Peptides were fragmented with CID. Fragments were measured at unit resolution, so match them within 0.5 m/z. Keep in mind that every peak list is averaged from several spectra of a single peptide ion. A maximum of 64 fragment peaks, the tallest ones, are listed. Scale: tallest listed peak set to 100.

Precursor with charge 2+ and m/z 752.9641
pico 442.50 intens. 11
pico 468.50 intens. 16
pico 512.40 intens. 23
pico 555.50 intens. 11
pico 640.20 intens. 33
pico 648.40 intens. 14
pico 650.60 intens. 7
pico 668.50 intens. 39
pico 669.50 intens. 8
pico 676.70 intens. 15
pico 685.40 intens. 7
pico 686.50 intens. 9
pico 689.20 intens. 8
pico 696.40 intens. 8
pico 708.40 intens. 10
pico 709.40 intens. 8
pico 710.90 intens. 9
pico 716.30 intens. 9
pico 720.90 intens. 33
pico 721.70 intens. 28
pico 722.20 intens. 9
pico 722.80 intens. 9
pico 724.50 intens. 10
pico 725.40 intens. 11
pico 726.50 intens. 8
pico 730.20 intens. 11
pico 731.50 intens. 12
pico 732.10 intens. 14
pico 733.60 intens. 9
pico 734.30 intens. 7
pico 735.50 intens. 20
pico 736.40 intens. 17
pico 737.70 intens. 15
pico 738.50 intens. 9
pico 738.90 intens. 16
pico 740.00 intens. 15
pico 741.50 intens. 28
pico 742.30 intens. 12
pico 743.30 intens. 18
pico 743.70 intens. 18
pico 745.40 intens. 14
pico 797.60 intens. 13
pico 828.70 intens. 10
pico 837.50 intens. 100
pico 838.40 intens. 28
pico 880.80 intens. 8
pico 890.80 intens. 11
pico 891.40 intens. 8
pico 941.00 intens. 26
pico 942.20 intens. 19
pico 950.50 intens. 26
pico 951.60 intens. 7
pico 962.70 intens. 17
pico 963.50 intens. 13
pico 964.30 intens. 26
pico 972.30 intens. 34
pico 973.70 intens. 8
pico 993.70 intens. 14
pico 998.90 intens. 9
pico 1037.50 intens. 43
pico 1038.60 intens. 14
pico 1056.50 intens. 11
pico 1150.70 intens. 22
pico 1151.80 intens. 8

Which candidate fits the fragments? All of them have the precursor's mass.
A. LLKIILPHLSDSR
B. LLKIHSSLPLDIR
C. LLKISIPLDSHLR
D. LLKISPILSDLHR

LLKISIPLDSHLR, choice C.

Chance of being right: 99%
Peaks accounted for: y4 = 512.40 | y7 +PLD = 837.50 | y8 +I = 950.50 | y9 +S = 1037.50 | y10 +I = 1150.70 | y11 2+ +K = 640.20 | b4 = 468.50 | b5 +S = 555.50 | b6 +I = 668.50 | b9 +PLD = 993.70 | b6-H2O = 650.60 | b6 isotope = 669.50 | y7 isotope = 838.40 | y8 isotope = 951.60 | y9 isotope = 1038.60 | y10 isotope = 1151.80